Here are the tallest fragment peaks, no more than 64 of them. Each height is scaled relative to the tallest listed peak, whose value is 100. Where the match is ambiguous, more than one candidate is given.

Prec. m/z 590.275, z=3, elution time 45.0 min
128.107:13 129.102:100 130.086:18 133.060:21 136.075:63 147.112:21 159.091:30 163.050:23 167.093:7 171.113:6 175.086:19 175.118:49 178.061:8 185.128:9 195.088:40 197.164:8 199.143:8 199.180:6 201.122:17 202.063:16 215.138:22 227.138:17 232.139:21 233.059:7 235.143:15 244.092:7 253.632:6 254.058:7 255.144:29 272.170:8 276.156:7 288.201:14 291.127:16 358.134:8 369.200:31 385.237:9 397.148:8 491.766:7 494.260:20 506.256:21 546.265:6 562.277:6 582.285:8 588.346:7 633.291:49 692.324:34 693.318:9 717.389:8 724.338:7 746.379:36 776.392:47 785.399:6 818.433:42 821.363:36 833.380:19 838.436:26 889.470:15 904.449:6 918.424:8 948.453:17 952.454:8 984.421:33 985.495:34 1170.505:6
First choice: KIDQNWYEGEHHGR (99%)
PTMs: none
Molecular formula: C77H109N25O24
Calculated monoisotopic mass: 1767.8077 Da
Share of listed intensity explained: 30%
Measured neutral mass: 1767.803 Da
Residues the ladder does not order: K1-N5, G9-E10
Explained peaks: imm. Y = 136.075 | imm. W = 159.091 | y1 = 175.118 | y2 = 232.139 | y4^2 = 253.632 | internal-DQN = 358.134 | y3 = 369.200 | y4 = 506.256 | b5-NH3 = 582.285 | y6 = 692.324 | b6 = 785.399 | y7 = 821.363 | b7 = 948.453 | y8 = 984.421 | y9 = 1170.505

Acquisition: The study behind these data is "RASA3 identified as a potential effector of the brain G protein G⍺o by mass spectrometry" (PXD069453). Organism(s): Mus musculus. The sample: material: whole brain lysate immunoprecipitate; treatment: anti-Gαo IP, GDP; dose: 100 µM nucleotide; extract: gel plug in-gel tryptic digest. Proteins were cut into peptides with trypsin. Spectrometer: Q Exactive Plus.